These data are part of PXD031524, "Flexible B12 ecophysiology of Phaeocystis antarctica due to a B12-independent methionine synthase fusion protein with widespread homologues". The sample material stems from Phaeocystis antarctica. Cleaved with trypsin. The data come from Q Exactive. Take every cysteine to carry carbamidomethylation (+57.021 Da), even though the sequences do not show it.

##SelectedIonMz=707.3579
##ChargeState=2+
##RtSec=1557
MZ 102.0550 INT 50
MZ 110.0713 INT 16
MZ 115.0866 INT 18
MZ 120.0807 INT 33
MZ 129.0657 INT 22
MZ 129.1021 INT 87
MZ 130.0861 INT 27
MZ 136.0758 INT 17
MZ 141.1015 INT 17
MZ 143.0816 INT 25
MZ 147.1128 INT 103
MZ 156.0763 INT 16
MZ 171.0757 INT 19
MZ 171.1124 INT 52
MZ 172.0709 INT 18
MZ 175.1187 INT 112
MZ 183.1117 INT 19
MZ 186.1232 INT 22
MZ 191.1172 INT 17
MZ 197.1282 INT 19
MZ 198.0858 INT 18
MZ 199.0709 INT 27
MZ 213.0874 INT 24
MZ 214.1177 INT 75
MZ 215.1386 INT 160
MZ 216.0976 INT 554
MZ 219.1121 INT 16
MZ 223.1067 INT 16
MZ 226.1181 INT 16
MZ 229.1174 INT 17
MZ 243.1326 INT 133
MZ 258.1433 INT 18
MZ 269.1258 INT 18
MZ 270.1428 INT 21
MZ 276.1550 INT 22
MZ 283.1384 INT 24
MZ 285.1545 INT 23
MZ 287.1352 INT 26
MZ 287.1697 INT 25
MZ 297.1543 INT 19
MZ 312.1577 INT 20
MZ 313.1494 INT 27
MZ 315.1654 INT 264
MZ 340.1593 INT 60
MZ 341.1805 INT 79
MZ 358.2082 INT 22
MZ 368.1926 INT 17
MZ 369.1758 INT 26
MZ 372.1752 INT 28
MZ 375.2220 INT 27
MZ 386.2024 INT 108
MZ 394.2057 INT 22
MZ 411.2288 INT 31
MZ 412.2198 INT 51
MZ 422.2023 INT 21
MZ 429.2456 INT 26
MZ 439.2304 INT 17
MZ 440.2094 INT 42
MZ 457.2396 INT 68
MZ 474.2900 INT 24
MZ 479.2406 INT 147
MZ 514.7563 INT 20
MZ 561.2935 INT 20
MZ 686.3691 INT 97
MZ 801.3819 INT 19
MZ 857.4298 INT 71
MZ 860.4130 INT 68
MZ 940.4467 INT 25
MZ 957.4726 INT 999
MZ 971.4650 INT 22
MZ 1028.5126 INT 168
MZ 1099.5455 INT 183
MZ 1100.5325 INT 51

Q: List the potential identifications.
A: TNVAAPGGANVASER [almost certain]

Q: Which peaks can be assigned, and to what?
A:
- y10+, 957.4726
- b2+, 216.0976
- b3+, 315.1654
- y12+, 1099.5455
- y11+, 1028.5126
- y10++, 479.2406
- y1+, 175.1187
- b4+, 386.2024
- int NV, 214.1177
- y9+, 860.4130
- b5+, 457.2396
- int VA, 171.1124
- immonium E, 102.0550
- b5-NH3+, 440.2094
- b2-NH3+, 199.0709
- y2-NH3+, 287.1352
- b4-NH3+, 369.1758
- a5+, 429.2456
- y10-NH3+, 940.4467
- a3+, 287.1697
- int AA, 143.0816
- int APGG, 283.1384
- int NVA, 285.1545
- int GA, 129.0657
- int NV-CO, 186.1232
- a4+, 358.2082
- y9-NH3++, 422.2023
- y11++, 514.7563
- y5+, 561.2935
- b3-H2O+, 297.1543
- int AA-CO, 115.0866
- b2-H2O+, 198.0858
- int VAS, 258.1433
- b5-H2O+, 439.2304
- b4-H2O+, 368.1926
- int APG, 226.1181

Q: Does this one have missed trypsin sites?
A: No missed sites.

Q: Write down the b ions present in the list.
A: b2, b3, b4 and b5.

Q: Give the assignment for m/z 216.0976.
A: It is b2+ at m/z 216.0976: the first 2 residues (TN), charge 1+.

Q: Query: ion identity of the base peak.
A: Identity of m/z 957.4726: y10+ - the last 10 residues (PGGANVASER), charge 1+.